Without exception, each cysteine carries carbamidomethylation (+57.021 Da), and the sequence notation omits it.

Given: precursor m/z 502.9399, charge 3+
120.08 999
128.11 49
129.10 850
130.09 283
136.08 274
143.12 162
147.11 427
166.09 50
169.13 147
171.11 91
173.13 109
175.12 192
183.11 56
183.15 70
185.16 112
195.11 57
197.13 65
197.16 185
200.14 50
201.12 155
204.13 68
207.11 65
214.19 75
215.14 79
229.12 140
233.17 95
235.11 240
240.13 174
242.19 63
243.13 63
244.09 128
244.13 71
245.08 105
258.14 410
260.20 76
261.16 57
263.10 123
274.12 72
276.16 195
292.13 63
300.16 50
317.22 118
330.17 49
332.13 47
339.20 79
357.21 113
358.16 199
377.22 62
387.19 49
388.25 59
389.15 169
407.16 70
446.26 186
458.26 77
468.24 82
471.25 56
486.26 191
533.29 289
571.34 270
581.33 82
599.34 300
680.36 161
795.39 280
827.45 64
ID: KLDEIIDFSGIEK
Confidence: high, 99%
Modifications: none | Theoretical neutral mass: 1505.7977 Da | Error: +0.1 ppm | Intensity explained: 74% | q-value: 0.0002 | From protein: ABC transporter, ATP-binding protein (TDE_1417, Q73MU0) | Measured neutral mass: 1505.798 Da | Order not shown by the fragments: K1-L2, G10-I11
Fragment annotation: 120.08 = immonium F | 129.10 = y1-18 | 130.09 = y1-17 | 143.12 = internal GI-28 | 147.11 = y1 | 171.11 = internal GI | 201.12 = internal LD-28 | 207.11 = internal FS-28 | 214.19 = a2 | 215.14 = internal EI-28 | 229.12 = internal LD | 235.11 = internal FS | 242.19 = b2 | 243.13 = internal EI | 245.08 = internal DE | 258.14 = y2-18 | 263.10 = internal DF | 274.12 = internal FSG-18 | 276.16 = y2 | 292.13 = internal FSG | 300.16 = internal GIE | 339.20 = b3-18 | 357.21 = b3 | 358.16 = internal LDE | 387.19 = internal SGIE | 407.16 = internal DFSG | 446.26 = y4 | 458.26 = a4 | 468.24 = b4-18 | 471.25 = internal LDEI | 486.26 = b4 | 533.29 = y5 | 571.34 = a5 | 581.33 = b5-18 | 599.34 = b5 | 680.36 = y6 | 795.39 = y7 | 827.45 = b7

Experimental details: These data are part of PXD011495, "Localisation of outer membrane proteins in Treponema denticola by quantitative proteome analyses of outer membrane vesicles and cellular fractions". Organism: Treponema denticola ATCC 35405. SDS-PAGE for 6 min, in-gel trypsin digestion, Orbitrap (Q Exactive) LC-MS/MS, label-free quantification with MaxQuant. Sample details: strain: ATCC 35405. The digesting enzyme was trypsin. The peptides were measured on Q Exactive.